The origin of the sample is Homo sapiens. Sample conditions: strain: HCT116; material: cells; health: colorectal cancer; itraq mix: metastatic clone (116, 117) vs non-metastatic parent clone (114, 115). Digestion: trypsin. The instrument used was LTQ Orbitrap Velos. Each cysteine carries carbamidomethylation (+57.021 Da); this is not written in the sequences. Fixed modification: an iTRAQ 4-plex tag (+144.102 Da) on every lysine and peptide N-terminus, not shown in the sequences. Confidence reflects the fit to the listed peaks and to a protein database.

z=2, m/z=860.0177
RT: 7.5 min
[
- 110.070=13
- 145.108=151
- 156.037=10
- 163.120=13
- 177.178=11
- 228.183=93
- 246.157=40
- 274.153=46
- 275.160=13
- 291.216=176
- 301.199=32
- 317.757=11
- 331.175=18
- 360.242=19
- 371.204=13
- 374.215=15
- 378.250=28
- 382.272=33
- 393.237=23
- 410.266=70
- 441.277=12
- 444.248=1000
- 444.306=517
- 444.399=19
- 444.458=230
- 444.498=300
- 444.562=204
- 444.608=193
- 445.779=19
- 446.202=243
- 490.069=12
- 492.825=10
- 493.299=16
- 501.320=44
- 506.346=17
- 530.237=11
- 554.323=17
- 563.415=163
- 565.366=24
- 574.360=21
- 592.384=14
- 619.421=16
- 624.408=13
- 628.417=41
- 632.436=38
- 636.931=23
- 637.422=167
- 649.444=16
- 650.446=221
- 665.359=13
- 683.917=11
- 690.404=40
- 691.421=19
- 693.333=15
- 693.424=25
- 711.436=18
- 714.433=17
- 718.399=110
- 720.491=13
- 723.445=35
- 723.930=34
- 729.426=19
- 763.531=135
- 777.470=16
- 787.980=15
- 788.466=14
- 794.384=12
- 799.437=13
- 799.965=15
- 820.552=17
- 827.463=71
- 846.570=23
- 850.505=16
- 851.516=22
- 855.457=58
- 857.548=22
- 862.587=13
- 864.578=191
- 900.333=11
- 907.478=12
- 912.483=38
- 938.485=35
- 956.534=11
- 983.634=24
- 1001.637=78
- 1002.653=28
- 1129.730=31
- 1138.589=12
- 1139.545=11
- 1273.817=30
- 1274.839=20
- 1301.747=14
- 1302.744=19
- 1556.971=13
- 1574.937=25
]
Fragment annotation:
m/z 291.216: y1
m/z 563.415: y2
m/z 650.446: y3
m/z 763.531: y4
m/z 864.578: y5
m/z 1001.637: y6
m/z 501.320: y6++
m/z 637.422: y7++
m/z 723.445: y9++
m/z 274.153: b1
m/z 331.175: b2
m/z 446.202: b3
m/z 718.399: b4
m/z 855.457: b5
m/z 632.436: y3-H2O
m/z 846.570: y5-H2O
m/z 983.634: y6-H2O
m/z 628.417: y7-H2O++
m/z 714.433: y9-H2O++
m/z 938.485: b6-H2O
m/z 246.157: a1
m/z 690.404: a4
m/z 827.463: a5
m/z 110.070: imm H
m/z 145.108: whole tag
m/z 275.160: b1 iso1
m/z 1002.653: y6 iso1
Candidates: {"EGDKHTLSKK": 0.99}
Modifications: only the fixed ones | Formula: C64[13C]12H131N19[15N]4O21 | Precursor error: +2.0 ppm | Share of listed intensity explained: 38% | Cleavages seen: 9 of 9 | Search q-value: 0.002 | Organism: Homo sapiens | Stretches of unproven order: none